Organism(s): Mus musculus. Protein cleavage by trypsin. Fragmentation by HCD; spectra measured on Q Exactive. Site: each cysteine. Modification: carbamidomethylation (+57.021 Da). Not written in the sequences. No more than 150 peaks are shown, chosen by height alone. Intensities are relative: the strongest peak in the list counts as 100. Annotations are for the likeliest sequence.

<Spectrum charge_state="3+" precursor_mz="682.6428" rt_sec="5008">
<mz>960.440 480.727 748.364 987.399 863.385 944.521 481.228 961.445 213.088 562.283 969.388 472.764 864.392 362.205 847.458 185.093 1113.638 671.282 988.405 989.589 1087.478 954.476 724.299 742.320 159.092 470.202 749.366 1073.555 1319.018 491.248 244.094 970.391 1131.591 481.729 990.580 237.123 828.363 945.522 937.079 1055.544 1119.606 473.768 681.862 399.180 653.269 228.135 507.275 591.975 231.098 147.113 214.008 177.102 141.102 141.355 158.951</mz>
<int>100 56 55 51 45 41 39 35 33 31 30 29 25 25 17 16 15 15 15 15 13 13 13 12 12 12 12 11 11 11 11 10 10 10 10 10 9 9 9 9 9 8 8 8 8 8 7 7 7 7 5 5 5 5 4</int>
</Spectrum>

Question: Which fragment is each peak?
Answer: y1 = 147.113; y4 = 362.205; y5 = 491.248; y6 = 562.283; y7 = 748.364; y8 = 863.385; y9 = 960.440; y9++ = 480.727; b5 = 671.282; b6 = 742.320; b9 = 987.399; y5-H2O++ = 237.123; b5-H2O = 653.269; b6-H2O = 724.299; b9-H2O = 969.388; a2 = 231.098; internal PD-CO = 185.093; internal PD = 213.088; internal PDWA = 470.202; W immonium = 159.092; y9++ 13C = 481.228; y9++ 13C2 = 481.729; y7 13C = 749.366; y8 13C = 864.392; y9 13C = 961.445; b9-H2O 13C = 970.391; b9 13C = 988.405

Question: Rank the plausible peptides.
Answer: EEFQHAMGGVPDWAEAGSK
Certainty: 99%
Alternatives: nothing close

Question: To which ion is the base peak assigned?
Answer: m/z 960.440 corresponds to y9, i.e. the last 9 residues (PDWAEAGSK), charge 1+.